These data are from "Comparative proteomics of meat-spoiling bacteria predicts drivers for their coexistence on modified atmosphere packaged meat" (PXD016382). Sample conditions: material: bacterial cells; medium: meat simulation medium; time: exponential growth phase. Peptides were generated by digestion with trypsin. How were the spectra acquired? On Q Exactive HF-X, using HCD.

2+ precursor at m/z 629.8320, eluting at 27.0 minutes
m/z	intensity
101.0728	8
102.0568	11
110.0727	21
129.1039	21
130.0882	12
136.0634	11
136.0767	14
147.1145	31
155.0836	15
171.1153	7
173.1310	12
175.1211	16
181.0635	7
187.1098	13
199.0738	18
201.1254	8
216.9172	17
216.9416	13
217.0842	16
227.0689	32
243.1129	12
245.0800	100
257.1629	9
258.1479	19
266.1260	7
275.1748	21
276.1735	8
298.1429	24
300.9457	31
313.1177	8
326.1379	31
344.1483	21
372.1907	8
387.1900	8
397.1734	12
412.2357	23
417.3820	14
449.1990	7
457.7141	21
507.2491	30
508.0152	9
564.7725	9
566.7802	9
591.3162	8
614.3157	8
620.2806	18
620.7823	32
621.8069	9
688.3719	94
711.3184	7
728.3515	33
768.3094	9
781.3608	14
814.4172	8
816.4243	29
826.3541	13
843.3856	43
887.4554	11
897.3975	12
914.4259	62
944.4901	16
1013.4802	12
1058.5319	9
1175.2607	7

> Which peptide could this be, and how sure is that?
LSNGAQPSETVR
Probability: 99%

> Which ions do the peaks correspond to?
y(1)+ 175.1211
y(5)+ 591.3162
y(6)+ 688.3719
y(7)+ 816.4243
y(8)+ 887.4554
y(9)+ 944.4901
y(10)+ 1058.5319
b(2)+ 201.1254
b(4)+ 372.1907
y(2)-NH3+ 257.1629
y(11)-NH3++ 564.7725
b(3)-NH3+ 298.1429
a(2)+ 173.1310
internal NGA 243.1129
imm(Q) 101.0728
imm(E) 102.0568

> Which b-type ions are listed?
b2 and b4.

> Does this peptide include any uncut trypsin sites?
No missed cleavages.

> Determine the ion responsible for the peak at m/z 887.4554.
The peak at m/z 887.4554 comes from y(8)+, that is, the last 8 residues (AQPSETVR), charge 1+.

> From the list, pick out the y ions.
y1, y5, y6, y7, y8, y9 and y10.